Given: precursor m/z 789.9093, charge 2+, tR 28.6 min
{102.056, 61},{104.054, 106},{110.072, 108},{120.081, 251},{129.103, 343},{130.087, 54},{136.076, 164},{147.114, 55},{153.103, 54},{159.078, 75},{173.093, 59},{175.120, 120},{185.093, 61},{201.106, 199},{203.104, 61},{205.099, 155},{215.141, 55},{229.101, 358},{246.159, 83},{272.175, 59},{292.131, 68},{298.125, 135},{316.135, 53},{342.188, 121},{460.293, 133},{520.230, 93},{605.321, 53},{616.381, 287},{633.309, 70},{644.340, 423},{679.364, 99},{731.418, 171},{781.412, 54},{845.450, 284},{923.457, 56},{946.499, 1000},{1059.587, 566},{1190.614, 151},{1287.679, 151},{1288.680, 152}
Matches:
  FGSPMITNDGVTIAR: 0.99
Formula: C68H111N19O22S
Precursor error: +10.7 ppm
Explained intensity: 79%
Backbone bonds with an ion: 11 of 14
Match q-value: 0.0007
Neutral mass: 1577.804 Da
Order not shown by the fragments: F1-G2, G10-V11, T12-I13
Marked peaks: 175.120 = y1 +R; 246.159 = y2 +A; 460.293 = y4 +TI; 616.381 = y6 +GV; 731.418 = y7 +D; 845.450 = y8 +N; 946.499 = y9 +T; 1059.587 = y10 +I; 1190.614 = y11 +M; 1287.679 = y12 +P; 644.340 = y12++; 205.099 = b2 +FG; 292.131 = b3 +S; 520.230 = b5 +PM; 633.309 = b6 +I; 185.093 = int(SP); 201.106 = int(PM-CO); 215.141 = int(IT); 229.101 = int(PM); 298.125 = int(SPM-H2O); 316.135 = int(SPM); 342.188 = int(PMI); 104.054 = immonium M; 120.081 = immonium F; 1288.680 = y12 13C

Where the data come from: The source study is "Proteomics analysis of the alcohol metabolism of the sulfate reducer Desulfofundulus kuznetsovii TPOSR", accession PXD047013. Taxonomy: Desulfofundulus sp. TPOSR. Experimental condition: strain: TPOSR (DSM 110707); genome: GCF_011393055.1; material: cells; treatment: methanol (20 mM) as electron donor; time: mid-exponential phase. The peptides result from digestion with trypsin. Acquisition details: instrument Orbitrap Exploris 480, fragmentation HCD.